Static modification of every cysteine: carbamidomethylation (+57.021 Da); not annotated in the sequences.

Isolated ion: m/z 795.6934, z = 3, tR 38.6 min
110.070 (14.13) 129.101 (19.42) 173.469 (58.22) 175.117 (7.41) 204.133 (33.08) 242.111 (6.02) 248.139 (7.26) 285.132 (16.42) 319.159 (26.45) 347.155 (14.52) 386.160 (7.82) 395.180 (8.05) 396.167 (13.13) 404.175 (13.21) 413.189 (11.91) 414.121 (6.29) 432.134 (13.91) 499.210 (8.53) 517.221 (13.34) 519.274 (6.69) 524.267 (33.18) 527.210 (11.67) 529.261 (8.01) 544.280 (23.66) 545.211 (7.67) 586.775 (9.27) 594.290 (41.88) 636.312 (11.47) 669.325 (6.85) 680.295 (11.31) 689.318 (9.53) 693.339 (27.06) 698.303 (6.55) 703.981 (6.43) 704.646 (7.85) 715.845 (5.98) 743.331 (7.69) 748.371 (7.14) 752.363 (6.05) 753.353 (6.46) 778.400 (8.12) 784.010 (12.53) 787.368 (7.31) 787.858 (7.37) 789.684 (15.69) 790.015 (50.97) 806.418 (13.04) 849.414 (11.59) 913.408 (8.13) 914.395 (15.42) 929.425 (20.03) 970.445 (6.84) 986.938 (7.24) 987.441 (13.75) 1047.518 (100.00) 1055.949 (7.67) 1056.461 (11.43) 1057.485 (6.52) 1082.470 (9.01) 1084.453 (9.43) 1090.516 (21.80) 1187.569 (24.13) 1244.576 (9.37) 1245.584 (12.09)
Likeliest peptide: QFHFHWGASDDKGSEHTVDGK [probable]
Modifications: none
Formula: C105H145N31O34
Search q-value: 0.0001
Fragment assignments: 110.070 imm(H), 129.101 y1-H2O, 204.133 y2, 248.139 a2, 319.159 y3, 395.180 b3-H2O, 396.167 b3-NH3, 413.189 b3, 519.274 y5, 529.261 y10++, 586.775 y11++, 680.295 b5-NH3, 703.981 y19+++, 789.684 precursor-H2O+++, 790.015 precursor-NH3+++, 913.408 y17++, 929.425 y9, 986.938 y18++, 987.441 y18++ iso1, 1082.470 b19-H2O++

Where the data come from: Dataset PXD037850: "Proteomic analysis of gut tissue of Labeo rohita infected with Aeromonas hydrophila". The sample originates from Labeo rohita. Experimental condition: material: intestine tissue; treatment: vehicle (PBS injection); time: 48 hours post infection. Proteins were cut into peptides with trypsin. Mass spectrometer: Orbitrap Fusion. Fragmentation method: HCD.